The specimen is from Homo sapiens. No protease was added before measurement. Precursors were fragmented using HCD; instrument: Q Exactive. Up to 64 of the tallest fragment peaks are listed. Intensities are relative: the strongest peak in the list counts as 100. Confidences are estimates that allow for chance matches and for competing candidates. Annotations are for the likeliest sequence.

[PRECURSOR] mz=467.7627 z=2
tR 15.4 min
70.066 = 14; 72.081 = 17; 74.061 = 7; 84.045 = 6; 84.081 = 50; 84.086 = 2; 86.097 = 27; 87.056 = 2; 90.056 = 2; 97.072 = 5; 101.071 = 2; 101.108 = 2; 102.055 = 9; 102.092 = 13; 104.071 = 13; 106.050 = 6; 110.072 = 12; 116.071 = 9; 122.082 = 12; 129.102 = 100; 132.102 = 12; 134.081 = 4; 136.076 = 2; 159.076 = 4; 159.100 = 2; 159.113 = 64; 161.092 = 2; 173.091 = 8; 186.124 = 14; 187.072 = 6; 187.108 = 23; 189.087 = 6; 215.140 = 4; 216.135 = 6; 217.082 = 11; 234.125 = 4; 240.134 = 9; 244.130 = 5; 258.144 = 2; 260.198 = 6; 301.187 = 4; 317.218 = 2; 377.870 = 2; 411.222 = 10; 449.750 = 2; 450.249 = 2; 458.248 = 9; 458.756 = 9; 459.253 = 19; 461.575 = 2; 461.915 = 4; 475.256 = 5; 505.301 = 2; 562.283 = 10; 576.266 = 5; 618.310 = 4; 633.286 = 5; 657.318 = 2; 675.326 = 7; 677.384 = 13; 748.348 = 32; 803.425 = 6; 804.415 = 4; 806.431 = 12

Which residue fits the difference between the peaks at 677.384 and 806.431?
The spacing comes out at 129.047. That corresponds to glutamate (E), residue mass 129.043.

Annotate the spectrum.
132.102 is y1 +L, 260.198 is y2 +K, 317.218 is y3 +G, 505.301 is y5 +ST, 677.384 is y7 +AT, 806.431 is y8 +E, 258.144 is b2 +KE, 618.310 is b6, 675.326 is b7 +G, 803.425 is b8 +K, 240.134 is b2-H2O, 657.318 is b7-H2O, 101.108 is a1, 301.187 is a3, 458.756 is p-H2O²⁺, 459.253 is p-NH3²⁺, 74.061 is T immonium, 84.045 is E-H2O immonium, 84.081 is K-NH3 immonium, 86.097 is L/I immonium, 102.055 is E immonium

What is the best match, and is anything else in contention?
KEATSTGKL
Estimated probability: 99%

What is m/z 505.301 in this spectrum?
The ion observed at m/z 505.301 is y5. It represents the last 5 residues (STGKL), charge 1+.